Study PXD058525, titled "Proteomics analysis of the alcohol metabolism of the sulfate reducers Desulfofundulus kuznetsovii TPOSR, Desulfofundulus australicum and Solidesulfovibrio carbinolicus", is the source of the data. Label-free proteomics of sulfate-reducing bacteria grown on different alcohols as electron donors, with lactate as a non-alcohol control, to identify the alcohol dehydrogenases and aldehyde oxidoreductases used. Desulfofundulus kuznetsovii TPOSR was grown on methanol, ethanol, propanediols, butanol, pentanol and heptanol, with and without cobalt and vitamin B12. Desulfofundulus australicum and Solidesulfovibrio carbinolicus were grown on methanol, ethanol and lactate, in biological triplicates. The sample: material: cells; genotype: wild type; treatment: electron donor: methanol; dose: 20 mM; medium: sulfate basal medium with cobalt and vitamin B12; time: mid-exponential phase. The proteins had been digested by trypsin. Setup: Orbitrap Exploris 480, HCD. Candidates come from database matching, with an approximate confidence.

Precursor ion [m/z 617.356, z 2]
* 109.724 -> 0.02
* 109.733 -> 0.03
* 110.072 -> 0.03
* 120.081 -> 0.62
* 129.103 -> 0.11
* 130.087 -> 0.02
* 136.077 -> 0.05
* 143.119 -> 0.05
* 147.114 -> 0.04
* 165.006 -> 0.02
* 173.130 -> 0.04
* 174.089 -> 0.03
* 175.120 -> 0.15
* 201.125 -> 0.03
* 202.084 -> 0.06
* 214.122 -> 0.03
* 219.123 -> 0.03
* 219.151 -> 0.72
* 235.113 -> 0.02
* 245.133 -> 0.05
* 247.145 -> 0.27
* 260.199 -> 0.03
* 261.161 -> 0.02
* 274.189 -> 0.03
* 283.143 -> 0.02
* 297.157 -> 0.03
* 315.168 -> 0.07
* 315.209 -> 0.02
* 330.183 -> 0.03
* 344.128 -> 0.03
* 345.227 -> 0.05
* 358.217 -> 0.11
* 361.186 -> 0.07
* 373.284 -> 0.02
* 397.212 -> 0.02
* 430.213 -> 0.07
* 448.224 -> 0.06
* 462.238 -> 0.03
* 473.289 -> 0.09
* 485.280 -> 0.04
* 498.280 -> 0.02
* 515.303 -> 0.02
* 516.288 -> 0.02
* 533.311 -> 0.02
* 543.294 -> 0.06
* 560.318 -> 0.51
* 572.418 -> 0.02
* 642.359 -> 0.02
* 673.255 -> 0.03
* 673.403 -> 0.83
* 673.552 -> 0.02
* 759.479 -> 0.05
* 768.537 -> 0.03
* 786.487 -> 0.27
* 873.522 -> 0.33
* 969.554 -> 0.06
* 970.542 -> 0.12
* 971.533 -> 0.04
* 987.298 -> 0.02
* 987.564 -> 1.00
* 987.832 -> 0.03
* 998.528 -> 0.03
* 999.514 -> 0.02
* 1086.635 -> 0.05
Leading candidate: FVNSLLSQAVR
P(correct): 0.99
Modified residues: none
Calculated mass: 1232.6877 Da
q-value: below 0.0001
Measured neutral mass: 1232.697 Da
Fragment annotation:
| m/z | ion |
|---|---|
| 120.081 | Imm-F |
| 173.130 | int SL-CO |
| 174.089 | int NS-CO |
| 175.120 | y1 |
| 201.125 | int SL |
| 202.084 | int NS |
| 214.122 | int VN |
| 219.151 | a2 |
| 247.145 | b2 |
| 274.189 | y2 |
| 297.157 | int NSL-H2O |
| 315.168 | int NSL |
| 345.227 | y3 |
| 361.186 | b3 |
| 430.213 | b4-H2O |
| 448.224 | b4 |
| 473.289 | y4 |
| 485.280 | y9-H2O++ |
| 543.294 | b5-H2O |
| 560.318 | y5 |
| 673.403 | y6 |
| 786.487 | y7 |
| 873.522 | y8 |
| 969.554 | y9-H2O |
| 970.542 | y9-NH3 |
| 987.564 | y9 |
| 1086.635 | y10 |